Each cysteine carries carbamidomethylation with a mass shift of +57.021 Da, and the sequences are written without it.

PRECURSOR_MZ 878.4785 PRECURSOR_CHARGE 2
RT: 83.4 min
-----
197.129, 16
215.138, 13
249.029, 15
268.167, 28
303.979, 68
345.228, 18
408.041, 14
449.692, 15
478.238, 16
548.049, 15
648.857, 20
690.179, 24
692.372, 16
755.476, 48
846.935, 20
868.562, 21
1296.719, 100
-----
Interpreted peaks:
345.228  y3 +GLR
755.476  y7
868.562  y8 +L
1296.719  y12
648.857  y12++
692.372  y13++ +S
215.138  b2 +IT
197.129  b2-H2O
268.167  b3-H2O
Proposed sequence: ITASSPDTDLPTVIGLR 0.90
Modified residues: none
Formula: C76H130N20O27
Calculated mass: 1754.9414 Da
Error: +0.6 ppm
Bonds covered: 6 of 16
Source protein: Pyrroline-5-carboxylate reductase 1a isoform X1 (pycr1a, A0AC58II33)
Protein positions: 30-46
Organism: Danio rerio
Measured neutral mass: 1754.942 Da
Order not shown by the fragments: I1-T2, A3-S4, P6-D9, P11-I14, G15-R17

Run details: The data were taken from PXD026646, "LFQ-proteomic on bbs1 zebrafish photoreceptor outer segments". Sample species: Danio rerio. Conditions of this sample: material: photoreceptor outer segments (retina); genotype: wild type sibling; time: adult, 5 months; extract: sucrose gradient enriched outer segments. Enzyme used for proteolysis: trypsin. How were the spectra acquired? On Q Exactive HF, using HCD.